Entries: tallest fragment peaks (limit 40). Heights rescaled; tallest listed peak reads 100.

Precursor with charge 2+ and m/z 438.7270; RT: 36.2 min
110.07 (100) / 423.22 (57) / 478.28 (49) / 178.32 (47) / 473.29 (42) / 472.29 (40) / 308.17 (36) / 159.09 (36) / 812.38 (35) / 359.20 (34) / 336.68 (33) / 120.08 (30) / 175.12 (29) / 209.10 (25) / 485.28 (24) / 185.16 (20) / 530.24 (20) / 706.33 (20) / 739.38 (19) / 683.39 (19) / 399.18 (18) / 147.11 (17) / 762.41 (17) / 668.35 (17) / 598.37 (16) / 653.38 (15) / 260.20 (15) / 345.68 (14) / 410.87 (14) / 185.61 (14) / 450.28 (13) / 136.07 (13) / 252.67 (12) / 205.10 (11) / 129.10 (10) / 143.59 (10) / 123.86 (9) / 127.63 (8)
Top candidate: HAVGLHGW
Confidence: 95%
Other contenders: none close
Molecular formula: C41H57N13O9 | Monoisotopic mass: 875.4402 Da | Bond coverage: 5 of 7 | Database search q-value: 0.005 | Specificity: one end was not made by the enzyme | Residues whose order the peaks leave open: G4-L5, H6-G7
Peak identities:
110.07 (100) = imm. H / 423.22 (57) = ? / 478.28 (49) = b5 / 178.32 (47) = ? / 473.29 (42) = ? / 472.29 (40) = ? / 308.17 (36) = b3 / 159.09 (36) = imm. W / 812.38 (35) = ? / 359.20 (34) = ? / 336.68 (33) = b7(2+) / 120.08 (30) = ? / 175.12 (29) = ? / 209.10 (25) = b2 / 485.28 (24) = ? / 185.16 (20) = ? / 530.24 (20) = ? / 706.33 (20) = ? / 739.38 (19) = y7 / 683.39 (19) = ? / 399.18 (18) = y3 / 147.11 (17) = ? / 762.41 (17) = ? / 668.35 (17) = y6 / 598.37 (16) = ? / 653.38 (15) = ? / 260.20 (15) = ? / 345.68 (14) = ? / 410.87 (14) = ? / 185.61 (14) = ? / 450.28 (13) = a5 / 136.07 (13) = ? / 252.67 (12) = ? / 205.10 (11) = y1 / 129.10 (10) = ? / 143.59 (10) = ? / 123.86 (9) = ? / 127.63 (8) = ?

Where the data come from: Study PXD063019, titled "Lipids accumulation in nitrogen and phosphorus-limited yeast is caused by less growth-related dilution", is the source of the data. The study covers Yarrowia lipolytica and Rhodotorula toruloides. The digestion used trypsin. The spectra were recorded with HCD fragmentation.